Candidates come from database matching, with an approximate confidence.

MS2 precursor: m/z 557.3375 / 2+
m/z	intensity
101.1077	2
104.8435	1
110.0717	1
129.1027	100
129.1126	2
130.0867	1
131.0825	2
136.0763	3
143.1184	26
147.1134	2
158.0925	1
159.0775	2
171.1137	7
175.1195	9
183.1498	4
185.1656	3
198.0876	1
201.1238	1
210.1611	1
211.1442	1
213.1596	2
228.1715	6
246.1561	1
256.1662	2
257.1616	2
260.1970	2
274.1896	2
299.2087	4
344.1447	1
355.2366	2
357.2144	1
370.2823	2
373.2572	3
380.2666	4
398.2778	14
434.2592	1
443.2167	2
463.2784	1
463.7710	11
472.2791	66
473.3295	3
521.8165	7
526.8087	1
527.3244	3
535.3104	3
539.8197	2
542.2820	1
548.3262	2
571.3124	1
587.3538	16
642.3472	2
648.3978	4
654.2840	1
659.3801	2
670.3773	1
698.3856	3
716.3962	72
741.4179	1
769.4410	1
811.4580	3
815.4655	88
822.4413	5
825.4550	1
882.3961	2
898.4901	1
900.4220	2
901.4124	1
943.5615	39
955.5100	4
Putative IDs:
1) AVKVEDVVVR: 0.99
PTMs: none
Calculated monoisotopic mass: 1112.6554 Da
Precursor mass error: +4.6 ppm
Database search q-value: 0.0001
Protein match: CRISPR-associated protein, Cas6 family (SAMN02745219_01706, A0A1M6GEK9)
Residues the ladder does not order: none
Peak annotations: K immonium = 101.11, R immonium = 129.11, a2+ = 143.12, y1-NH3+ = 158.09, b2+ = 171.11, y1+ = 175.12, internal VK = 228.17, y2-NH3+ = 257.16, y2+ = 274.19, b3+ = 299.21, internal VED = 344.14, internal KVE = 357.21, a4+ = 370.28, y3+ = 373.26, b4-H2O+ = 380.27, b4+ = 398.28, internal VEDV = 443.22, y8-H2O++ = 463.28, y8-NH3++ = 463.77, y8++ = 472.28, y9++ = 521.82, b5+ = 527.32, precursor-H2O++ = 548.33, y5+ = 587.35, b6+ = 642.35, y6-H2O+ = 698.39, y6+ = 716.40, b7+ = 741.42, y7+ = 815.47, y8+ = 943.56

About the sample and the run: The origin of the sample is Desulfofundulus sp. TPOSR. The sample: strain: TPOSR (DSM 110707); genome: GCF_011393055.1; material: cells; treatment: lactate (20 mM) as electron donor; time: mid-exponential phase. The enzyme used for digestion was trypsin. Instrument: Orbitrap Exploris 480 (fragmentation by HCD).